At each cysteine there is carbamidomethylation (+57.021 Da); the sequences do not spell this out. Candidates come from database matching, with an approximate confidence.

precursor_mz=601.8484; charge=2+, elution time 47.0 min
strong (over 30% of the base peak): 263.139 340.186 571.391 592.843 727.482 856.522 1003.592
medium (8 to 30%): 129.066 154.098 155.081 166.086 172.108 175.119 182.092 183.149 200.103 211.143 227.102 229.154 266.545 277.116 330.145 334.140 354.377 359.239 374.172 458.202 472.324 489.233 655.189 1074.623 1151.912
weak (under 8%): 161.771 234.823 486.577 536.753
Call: QAFEGVVIAIR (99%)
Mods: none
Calculated monoisotopic mass: 1201.6819 Da
Precursor error: +0.3 ppm
Bond coverage: 8 of 10
Neutral mass: 1201.682 Da
Specificity: one end was not made by the enzyme
Residues whose order the peaks leave open: G5-V6, A9-I10
Assignments:
175.119: y1
359.239: y3
472.324: y4
571.391: y5
727.482: y7
856.522: y8
1003.592: y9
1074.623: y10
200.103: b2
182.092: b2-H2O
330.145: b3-NH3
458.202: b4-H2O
172.108: a2
592.843: parent-H2O^2+
277.116: internal-FE
334.140: internal-FEG

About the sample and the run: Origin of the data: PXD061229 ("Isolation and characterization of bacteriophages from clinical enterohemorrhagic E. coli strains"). Experimental condition: organism: Escherichia phage; strain: phi345; material: CsCl-purified phage particles; shiga toxin gene: stx2a present. Proteins were cut into peptides with trypsin. Spectra from Orbitrap Fusion Lumos, fragmentation method HCD.